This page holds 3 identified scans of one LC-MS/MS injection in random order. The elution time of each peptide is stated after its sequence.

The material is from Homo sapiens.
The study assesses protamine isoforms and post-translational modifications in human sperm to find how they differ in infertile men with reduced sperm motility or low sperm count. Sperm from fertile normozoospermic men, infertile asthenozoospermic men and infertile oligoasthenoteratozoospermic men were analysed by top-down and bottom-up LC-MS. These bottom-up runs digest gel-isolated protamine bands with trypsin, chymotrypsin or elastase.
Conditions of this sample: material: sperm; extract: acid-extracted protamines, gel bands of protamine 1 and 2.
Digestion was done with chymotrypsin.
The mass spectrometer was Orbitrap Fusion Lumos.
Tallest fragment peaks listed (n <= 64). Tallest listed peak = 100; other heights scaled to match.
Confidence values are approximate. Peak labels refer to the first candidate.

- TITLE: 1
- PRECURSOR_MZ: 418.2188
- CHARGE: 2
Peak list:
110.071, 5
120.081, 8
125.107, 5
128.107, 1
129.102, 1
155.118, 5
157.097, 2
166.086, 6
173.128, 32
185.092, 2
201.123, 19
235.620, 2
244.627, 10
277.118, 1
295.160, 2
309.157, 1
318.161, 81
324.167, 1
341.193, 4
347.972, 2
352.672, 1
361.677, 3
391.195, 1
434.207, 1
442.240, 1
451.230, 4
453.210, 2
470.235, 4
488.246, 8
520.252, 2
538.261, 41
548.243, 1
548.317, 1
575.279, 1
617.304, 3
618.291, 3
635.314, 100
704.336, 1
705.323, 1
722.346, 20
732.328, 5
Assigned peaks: 166.086 is y1 +F; 451.230 is y3 +RE; 538.261 is y4 +S; 635.314 is y5 +P; 318.161 is y5²⁺; 722.346 is y6 +S; 361.677 is y6²⁺; 201.123 is b2 +LS; 277.118 is y2-H2O; 434.207 is y3-NH3; 520.252 is y4-H2O; 617.304 is y5-H2O; 618.291 is y5-NH3; 309.157 is y5-H2O²⁺; 704.336 is y6-H2O; 705.323 is y6-NH3; 352.672 is y6-H2O²⁺; 173.128 is a2; 157.097 is internal-SP-CO; 185.092 is internal-SP; 341.193 is internal-PSR; 470.235 is internal-PSRE; 120.081 is F immonium
Best hit: LSPSREF
Match confidence: 99%
tR = 14.8 min

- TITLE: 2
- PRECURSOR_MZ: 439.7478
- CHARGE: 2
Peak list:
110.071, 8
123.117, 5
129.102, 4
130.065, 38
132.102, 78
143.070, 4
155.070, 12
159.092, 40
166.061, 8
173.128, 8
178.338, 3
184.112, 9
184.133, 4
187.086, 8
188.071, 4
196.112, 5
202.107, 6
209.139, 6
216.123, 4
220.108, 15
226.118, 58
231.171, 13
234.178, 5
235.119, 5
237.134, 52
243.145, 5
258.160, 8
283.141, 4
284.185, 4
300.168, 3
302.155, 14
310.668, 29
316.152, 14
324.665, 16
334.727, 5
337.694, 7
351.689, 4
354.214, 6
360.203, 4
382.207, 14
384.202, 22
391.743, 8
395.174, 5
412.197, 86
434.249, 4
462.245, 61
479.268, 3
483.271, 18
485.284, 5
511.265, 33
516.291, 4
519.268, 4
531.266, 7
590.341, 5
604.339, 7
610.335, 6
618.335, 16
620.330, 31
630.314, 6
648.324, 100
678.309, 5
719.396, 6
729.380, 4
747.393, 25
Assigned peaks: 132.102 is y1 +L; 231.171 is y2 +V; 237.134 is b2 +VH; 462.245 is b4 +PQ; 648.324 is b5 +W; 324.665 is b5²⁺; 747.393 is b6 +V; 630.314 is b5-H2O; 316.152 is b5-NH3²⁺; 729.380 is b6-H2O; 209.139 is a2; 434.249 is a4; 620.330 is a5; 719.396 is a6; 226.118 is internal-PQ; 235.119 is internal-HP; 412.197 is internal-PQW; 511.265 is internal-PQWV; 110.071 is H immonium; 159.092 is W immonium
Best hit: VHPQWVL
Match confidence: 95%
tR = 21.4 min

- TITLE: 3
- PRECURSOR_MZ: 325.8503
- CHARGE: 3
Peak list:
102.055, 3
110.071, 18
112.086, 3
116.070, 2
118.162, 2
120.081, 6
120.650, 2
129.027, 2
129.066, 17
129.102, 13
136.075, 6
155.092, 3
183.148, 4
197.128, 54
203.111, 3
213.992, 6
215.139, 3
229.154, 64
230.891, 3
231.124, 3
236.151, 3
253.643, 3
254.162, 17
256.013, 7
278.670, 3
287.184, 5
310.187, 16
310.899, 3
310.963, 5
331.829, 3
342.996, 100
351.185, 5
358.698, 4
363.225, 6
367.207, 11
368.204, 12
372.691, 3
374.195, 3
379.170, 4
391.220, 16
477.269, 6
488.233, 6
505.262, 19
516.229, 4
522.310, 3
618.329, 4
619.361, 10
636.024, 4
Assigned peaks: 229.154 is y2 +PL; 522.310 is y4 +RH; 619.361 is y5 +P; 310.187 is y5²⁺; 367.207 is y6²⁺ +N; 374.195 is b6²⁺; 358.698 is y6-NH3²⁺; 102.055 is a1; 215.139 is a2; 368.204 is internal-NPR; 391.220 is internal-PRH; 505.262 is internal-NPRH; 110.071 is H immonium; 112.086 is R-NH3 immonium
Best hit: EINPRHPL
Match confidence: 99%
tR = 14.2 min